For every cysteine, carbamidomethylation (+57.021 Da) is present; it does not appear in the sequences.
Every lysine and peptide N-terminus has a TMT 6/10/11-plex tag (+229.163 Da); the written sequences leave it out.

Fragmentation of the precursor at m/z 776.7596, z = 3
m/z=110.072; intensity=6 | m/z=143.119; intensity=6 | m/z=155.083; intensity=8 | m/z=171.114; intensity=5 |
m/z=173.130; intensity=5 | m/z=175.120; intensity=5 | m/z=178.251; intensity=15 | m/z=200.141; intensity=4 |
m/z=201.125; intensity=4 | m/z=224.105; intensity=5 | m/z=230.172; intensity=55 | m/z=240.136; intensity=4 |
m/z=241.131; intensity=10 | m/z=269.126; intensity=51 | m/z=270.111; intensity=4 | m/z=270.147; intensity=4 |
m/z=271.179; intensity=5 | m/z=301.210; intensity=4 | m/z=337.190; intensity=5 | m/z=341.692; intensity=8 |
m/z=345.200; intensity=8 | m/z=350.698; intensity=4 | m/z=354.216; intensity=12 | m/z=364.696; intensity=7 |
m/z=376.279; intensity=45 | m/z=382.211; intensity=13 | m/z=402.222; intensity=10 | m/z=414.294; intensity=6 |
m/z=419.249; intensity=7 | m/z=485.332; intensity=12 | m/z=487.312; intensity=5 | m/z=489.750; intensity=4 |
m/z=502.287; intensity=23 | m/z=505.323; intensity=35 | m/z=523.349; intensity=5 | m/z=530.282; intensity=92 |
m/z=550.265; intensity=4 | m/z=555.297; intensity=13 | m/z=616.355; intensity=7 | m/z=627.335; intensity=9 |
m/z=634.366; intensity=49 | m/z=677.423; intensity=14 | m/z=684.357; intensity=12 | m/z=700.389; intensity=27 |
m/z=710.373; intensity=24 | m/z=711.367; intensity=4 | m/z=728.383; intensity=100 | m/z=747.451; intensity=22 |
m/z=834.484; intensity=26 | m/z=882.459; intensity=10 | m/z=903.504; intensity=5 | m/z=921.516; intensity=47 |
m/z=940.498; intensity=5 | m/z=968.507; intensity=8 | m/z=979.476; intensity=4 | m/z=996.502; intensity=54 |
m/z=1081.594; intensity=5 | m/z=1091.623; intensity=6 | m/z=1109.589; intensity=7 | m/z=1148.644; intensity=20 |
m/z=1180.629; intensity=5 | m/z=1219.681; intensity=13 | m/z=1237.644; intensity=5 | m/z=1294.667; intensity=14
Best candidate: DGQPTPGNIAGGISSIEEK
Confidence: 0.99
Modified residues: only the fixed ones
Mass error: +8.4 ppm
Intensity explained: 82%
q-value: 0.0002
Stretches of unproven order: P6-G7
Assignments: int. GI-CO (143.12), int. PG (155.08), int. GI (171.11), int. IS-CO (173.13), int. IS (201.13), whole tag (230.17), int. PGN (269.13), b1 (345.20), y1 (376.28), int. PGNI (382.21), b2 (402.22), y2-H2O (487.31), a3 (502.29), y2 (505.32), b3 (530.28), y3-H2O (616.36), b4 (627.34), y3 (634.37), a5 (700.39), b5-H2O (710.37), b5 (728.38), y4 (747.45), y5 (834.48), b7 (882.46), y6-H2O (903.50), y6 (921.52), a8 (968.51), b8-NH3 (979.48), b8 (996.50), a9 (1081.59), y8 (1091.62), b9 (1109.59), y9 (1148.64), b10 (1180.63), y10 (1219.68), b11 (1237.64), b12 (1294.67)

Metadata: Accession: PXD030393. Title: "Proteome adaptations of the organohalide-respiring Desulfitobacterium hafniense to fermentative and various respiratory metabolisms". The material is from Desulfitobacterium hafniense DCB-2. Sample conditions: strain: DCB-2; material: cells; extract: OFF-Gel peptide fraction; fraction: 01. The proteins underwent trypsin digestion. Spectra were acquired by HCD fragmentation; the instrument was Orbitrap Fusion Lumos.